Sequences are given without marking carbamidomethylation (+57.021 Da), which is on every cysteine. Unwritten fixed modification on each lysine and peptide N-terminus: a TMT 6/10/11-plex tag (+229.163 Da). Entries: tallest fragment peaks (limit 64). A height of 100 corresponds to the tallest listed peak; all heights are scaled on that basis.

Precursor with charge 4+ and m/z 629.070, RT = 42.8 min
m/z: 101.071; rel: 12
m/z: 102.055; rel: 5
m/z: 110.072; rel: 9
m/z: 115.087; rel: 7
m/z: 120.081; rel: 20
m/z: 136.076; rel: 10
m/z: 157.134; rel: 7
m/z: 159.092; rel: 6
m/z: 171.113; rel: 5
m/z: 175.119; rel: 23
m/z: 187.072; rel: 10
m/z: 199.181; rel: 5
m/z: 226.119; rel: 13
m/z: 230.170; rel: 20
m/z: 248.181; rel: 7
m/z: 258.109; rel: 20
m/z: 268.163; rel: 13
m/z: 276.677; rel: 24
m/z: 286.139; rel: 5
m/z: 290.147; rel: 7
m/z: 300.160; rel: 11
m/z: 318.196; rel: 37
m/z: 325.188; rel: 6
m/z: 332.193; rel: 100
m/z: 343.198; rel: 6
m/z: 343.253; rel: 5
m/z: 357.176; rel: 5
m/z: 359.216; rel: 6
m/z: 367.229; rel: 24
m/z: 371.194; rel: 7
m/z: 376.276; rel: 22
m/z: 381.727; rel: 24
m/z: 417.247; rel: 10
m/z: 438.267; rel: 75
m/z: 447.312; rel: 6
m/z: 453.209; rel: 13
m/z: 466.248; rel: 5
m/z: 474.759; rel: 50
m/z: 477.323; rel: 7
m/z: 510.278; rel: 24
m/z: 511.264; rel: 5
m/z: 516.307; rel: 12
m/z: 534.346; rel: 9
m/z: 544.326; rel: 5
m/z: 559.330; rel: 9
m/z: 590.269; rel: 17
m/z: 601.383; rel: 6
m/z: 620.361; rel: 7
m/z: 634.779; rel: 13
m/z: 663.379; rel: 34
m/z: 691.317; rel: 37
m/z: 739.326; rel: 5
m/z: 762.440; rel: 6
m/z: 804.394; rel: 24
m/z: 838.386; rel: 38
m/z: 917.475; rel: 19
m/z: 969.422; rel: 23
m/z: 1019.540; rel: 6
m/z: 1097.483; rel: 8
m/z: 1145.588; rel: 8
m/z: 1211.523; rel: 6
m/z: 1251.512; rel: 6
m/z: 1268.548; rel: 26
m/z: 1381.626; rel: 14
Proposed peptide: HAPQVADAILGNQMFTHYDR [99%]
Mods: only the fixed ones; Chemical formula: C108[13C]4H170N31[15N]O32S; Backbone bonds with an ion: 19 of 19; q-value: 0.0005; Protein match: Clathrin heavy chain 1 (Cltc, P11442); Position in protein: 591-610; Peptide ends: one end was not made by the enzyme
Fragment ions: y1 (175.119), y2 (290.147), y3 (453.209), y4 (590.269), y5 (691.317), y6 (838.386), y7 (969.422), y8 (1097.483), y9 (1211.523), y10 (1268.548), y10^2+ (634.779), y11 (1381.626), b1 (367.229), b2 (438.267), b3^2+ (268.163), b4 (663.379), b4^2+ (332.193), b5 (762.440), b5^2+ (381.727), b6^2+ (417.247), b7^2+ (474.759), b8 (1019.540), b8^2+ (510.278), y10-NH3 (1251.512), b7-NH3^2+ (466.248), internal VA (171.113), internal AD (187.072), internal PQ (226.119), internal ADA (258.109), internal VAD (286.139), internal PQV (325.188), internal VADA (357.176), internal ADAI (371.194), immonium Q (101.071), immonium H (110.072), immonium F (120.081), immonium Y (136.076), intact tag (230.170)

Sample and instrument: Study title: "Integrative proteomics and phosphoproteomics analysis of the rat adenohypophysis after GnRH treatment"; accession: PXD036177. Sample from Rattus norvegicus. Sample details: material: adenohypophysis; multiplexed conditions: negative control and GnRH (gonadorelin) treated. Digestion protease: trypsin. Fragment spectra were generated by HCD and measured on Q Exactive HF.